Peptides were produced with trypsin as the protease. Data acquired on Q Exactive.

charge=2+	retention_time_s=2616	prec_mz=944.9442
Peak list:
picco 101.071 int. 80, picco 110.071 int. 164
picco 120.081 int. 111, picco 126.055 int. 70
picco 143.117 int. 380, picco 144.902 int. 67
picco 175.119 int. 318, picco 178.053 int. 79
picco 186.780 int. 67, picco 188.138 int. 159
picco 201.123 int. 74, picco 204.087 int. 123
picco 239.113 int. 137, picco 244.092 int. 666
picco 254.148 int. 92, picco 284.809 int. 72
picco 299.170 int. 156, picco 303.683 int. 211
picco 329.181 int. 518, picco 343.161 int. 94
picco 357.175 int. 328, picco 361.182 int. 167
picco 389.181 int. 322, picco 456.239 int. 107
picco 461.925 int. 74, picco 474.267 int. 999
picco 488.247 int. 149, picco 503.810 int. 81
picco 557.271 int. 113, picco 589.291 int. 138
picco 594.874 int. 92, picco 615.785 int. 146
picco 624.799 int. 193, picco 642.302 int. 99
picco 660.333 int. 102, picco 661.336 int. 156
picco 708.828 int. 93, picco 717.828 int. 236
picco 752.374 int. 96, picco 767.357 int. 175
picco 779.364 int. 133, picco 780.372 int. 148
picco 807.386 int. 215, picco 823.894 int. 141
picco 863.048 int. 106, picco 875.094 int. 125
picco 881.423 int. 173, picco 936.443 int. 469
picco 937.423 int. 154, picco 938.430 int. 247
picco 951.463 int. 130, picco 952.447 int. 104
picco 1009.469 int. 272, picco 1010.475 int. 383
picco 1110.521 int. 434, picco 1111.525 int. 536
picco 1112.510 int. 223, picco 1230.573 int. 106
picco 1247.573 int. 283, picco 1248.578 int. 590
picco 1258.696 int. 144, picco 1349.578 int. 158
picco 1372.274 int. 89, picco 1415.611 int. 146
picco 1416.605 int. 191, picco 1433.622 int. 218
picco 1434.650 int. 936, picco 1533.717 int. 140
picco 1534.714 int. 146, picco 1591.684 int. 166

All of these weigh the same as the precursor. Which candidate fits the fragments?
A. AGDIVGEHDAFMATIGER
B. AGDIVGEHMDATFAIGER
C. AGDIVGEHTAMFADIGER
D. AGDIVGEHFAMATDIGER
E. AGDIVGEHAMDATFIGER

Answer: C (AGDIVGEHTAMFADIGER). How many b and y ions does each candidate match? 13 for A, 12 for B, 18 for C, 13 for D and 12 for E.

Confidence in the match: 99%
Assignments: 474.267: y(4) | 244.092: b(3) | 1111.525: y(10) M+1 | 329.181: a(4) | 936.443: precursor-NH3(2+) | 1110.521: y(10) | 357.175: b(4) | 175.119: y(1) | 1247.573: y(11) | 1009.469: y(9) | 938.430: y(8) | 1433.622: y(13) | 807.386: y(7) | 1416.605: y(13)-NH3 | 361.182: y(3) | 110.071: imm(H) | 1415.611: b(14) | 615.785: y(11)-NH3(2+) | 589.291: y(5) | 239.113: internal HT | 779.364: b(8) | 951.463: b(10) | 120.081: imm(F) | 456.239: b(5) | 1230.573: y(11)-NH3 | 660.333: y(6) | 642.302: b(7) | 101.071: a(2)